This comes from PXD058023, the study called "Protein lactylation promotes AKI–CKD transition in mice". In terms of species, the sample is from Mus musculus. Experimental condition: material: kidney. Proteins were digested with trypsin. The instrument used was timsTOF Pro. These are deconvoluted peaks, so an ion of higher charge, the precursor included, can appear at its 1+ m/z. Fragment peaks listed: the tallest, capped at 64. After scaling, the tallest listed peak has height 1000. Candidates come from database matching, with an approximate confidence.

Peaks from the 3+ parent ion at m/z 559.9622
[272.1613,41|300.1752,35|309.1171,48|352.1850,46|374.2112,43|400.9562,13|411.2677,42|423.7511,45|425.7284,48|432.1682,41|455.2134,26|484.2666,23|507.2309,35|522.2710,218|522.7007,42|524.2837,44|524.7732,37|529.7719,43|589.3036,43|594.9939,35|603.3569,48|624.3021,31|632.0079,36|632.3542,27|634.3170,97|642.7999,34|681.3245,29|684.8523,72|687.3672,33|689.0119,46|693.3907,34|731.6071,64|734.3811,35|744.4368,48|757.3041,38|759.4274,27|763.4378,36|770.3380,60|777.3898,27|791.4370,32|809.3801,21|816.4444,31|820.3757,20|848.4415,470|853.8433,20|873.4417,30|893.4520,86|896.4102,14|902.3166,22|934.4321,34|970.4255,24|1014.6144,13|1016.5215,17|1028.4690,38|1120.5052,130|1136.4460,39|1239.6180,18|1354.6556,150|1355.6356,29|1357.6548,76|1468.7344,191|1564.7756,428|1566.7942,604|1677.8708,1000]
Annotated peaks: 411.27: b_4+, 522.27: y_12+++, 634.32: y_9++, 684.85: b_11++, 734.38: y_11++, 744.44: b_7+, 934.43: y_6+, 1354.66: y_10+, 1564.78: y_12+, 1677.87: precursor+
Best hit: IPLSPVHK[+86.0368]C[+57.0215]SYYK (65%) / IPLSPVHKC[+57.0215]SYYK[+86.0368] (20%)
Too few site-determining ions to place the modification firmly.
Organism: Mus musculus